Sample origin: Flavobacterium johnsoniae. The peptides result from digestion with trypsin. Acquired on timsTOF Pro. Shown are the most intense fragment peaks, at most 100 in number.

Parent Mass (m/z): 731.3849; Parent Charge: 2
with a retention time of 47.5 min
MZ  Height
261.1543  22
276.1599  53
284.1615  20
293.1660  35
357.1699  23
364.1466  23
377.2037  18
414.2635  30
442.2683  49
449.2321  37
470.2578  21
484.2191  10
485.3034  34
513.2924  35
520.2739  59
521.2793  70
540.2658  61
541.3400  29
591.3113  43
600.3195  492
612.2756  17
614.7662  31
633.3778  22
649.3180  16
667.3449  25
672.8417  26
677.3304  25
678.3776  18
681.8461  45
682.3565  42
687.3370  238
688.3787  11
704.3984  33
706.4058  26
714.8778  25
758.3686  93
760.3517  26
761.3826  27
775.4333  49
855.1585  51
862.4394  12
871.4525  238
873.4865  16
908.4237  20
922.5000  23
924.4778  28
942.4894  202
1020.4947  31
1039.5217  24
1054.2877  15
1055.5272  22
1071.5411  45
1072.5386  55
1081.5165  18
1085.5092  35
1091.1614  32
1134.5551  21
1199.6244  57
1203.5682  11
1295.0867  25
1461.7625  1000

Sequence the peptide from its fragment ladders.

Taking the precursor at m/z 731.3849 with its charge of 2+, we get a neutral mass of 1460.755 Da.

y series, read from the C-terminus, beginning at water plus a proton (19.018):
y2 276.1599: +257.1421 = a gap that may be E + K, or R + T (this step gives no order)
y3 377.2037: +101.0438 = T
y4 540.2658: +163.0621 = Y
y5 687.3370: +147.0712 = F
y6 758.3686: +71.0316 = A
y7 871.4525: +113.0839 = L/I
y8 942.4894: +71.0369 = A
y9 1071.5411: +129.0517 = E
y10 1199.6244: +128.0833 = K
Delta (MH+ - last y): 262.14 = a gap that may be V + Y (this step gives no order)

b fragments, read from the N-terminus, starting with one proton (1.007):
b(n) 520.2739: +519.2666 = an unresolved gap
b(n) 591.3113: +71.0374 = A
b(n) 704.3984: +113.0871 = L/I
b(n) 775.4333: +71.0349 = A
b(n) 922.5000: +147.0667 = F

Reading, N- to C-terminus: [262.14 Da]KEALAFYT[257.1421 Da] (unresolved stretches are given as masses). I and L are not distinguished.

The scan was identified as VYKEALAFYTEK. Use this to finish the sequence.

The gap of 262.14 is VY, calculated 262.132.
The gap of 257.1421 is EK, calculated 257.138.
Whole peptide: calculated 1460.755 Da, measured 1460.755.

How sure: very strong
Identified fragments:
276.1599 y(2)
377.2037 y(3)
442.2683 int KEAL
520.2739 b(4)
540.2658 y(4)
591.3113 b(5)
600.3195 y(10)^2
649.3180 b(11)-H2O^2
672.8417 y(11)-H2O^2
681.8461 y(11)^2
687.3370 y(5)
704.3984 b(6)
758.3686 y(6)
775.4333 b(7)
871.4525 y(7)
922.5000 b(8)
924.4778 y(8)-H2O
942.4894 y(8)
1071.5411 y(9)
1072.5386 y(9) M+1
1199.6244 y(10)
1461.7625 precursor